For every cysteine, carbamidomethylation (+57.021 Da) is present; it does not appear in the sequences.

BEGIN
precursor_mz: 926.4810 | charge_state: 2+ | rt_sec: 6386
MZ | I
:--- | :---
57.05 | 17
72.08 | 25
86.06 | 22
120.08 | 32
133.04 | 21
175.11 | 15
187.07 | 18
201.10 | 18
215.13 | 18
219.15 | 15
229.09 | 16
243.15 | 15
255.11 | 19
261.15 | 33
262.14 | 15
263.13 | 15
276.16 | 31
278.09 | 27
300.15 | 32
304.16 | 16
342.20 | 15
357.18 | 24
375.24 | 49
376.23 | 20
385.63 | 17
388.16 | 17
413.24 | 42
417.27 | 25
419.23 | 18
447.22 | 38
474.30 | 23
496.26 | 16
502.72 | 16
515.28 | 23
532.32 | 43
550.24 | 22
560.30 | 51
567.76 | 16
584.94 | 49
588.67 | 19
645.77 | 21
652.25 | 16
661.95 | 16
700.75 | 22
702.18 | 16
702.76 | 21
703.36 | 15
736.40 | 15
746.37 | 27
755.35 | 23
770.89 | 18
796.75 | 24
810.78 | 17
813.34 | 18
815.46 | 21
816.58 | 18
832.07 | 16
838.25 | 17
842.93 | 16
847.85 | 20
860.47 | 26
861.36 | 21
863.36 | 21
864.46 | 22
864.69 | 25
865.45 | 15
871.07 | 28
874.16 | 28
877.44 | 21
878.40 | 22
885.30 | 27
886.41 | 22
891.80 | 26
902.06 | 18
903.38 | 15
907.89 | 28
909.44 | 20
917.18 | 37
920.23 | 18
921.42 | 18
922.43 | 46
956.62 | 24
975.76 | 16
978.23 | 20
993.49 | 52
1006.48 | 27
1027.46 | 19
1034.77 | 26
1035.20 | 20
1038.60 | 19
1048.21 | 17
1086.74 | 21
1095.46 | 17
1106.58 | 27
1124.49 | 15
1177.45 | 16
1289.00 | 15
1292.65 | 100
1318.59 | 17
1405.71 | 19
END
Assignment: LGEFLGELEQDFVVTR (secure, 99%)
Modified residues: none
Monoisotopic mass: 1850.9414 Da
Intensity explained: 26%
Cleavages seen: 10 of 15
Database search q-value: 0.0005
Source protein: Lysine--tRNA ligase (lysS, I3R5Y4)
Protein positions: 532-547
Protein's organism: Haloferax mediterranei
Precursor neutral mass: 1850.947 Da
Order not fixed by the main ion series: L1-E3, G6-E7, D11-F12, T15-R16
Marked peaks:
- 276.16: y2
- 375.24: y3
- 474.30: y4
- 736.40: y6
- 864.46: y7
- 993.49: y8
- 1106.58: y9
- 1292.65: y11
- 1405.71: y12
- 703.36: y12^2
- 300.15: b3
- 447.22: b4
- 560.30: b5
- 746.37: b7
- 419.23: a4
- 413.24: int(LGEL)
- 72.08: imm V
- 120.08: imm F

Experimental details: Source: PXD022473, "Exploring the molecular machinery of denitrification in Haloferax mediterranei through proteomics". The specimen is from Haloferax mediterranei ATCC 33500. Protein cleavage by trypsin. Fragment ions were generated by CID.